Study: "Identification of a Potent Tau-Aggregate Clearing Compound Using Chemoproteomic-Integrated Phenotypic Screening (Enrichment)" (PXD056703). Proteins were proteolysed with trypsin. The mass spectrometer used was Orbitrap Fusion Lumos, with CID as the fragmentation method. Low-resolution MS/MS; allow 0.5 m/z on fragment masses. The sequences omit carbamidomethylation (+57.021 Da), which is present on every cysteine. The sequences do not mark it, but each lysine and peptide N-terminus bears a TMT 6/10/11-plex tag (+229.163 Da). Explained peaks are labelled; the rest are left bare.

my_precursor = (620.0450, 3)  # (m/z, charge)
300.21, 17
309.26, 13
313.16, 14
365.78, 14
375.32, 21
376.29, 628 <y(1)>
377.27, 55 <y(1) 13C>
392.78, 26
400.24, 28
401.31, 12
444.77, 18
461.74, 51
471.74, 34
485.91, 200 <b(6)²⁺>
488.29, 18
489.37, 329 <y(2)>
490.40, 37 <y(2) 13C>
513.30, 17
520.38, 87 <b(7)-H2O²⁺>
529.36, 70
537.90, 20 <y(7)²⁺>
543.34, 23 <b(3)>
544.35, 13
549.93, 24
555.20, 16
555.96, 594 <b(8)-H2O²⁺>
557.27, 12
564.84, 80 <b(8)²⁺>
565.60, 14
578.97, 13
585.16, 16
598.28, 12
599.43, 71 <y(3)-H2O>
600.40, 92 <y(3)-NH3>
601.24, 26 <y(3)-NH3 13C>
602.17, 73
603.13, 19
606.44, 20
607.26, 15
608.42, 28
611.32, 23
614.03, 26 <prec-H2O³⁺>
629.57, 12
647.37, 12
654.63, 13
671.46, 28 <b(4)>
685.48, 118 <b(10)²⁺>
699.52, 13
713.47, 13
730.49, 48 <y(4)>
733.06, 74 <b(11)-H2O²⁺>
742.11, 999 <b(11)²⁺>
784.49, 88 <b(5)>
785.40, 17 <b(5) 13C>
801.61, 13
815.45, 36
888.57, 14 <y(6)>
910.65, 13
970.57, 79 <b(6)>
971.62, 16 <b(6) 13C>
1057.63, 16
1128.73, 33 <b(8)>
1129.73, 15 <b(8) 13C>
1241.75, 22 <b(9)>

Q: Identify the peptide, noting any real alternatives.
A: EALQLWSALQLK
Est. probability: 0.99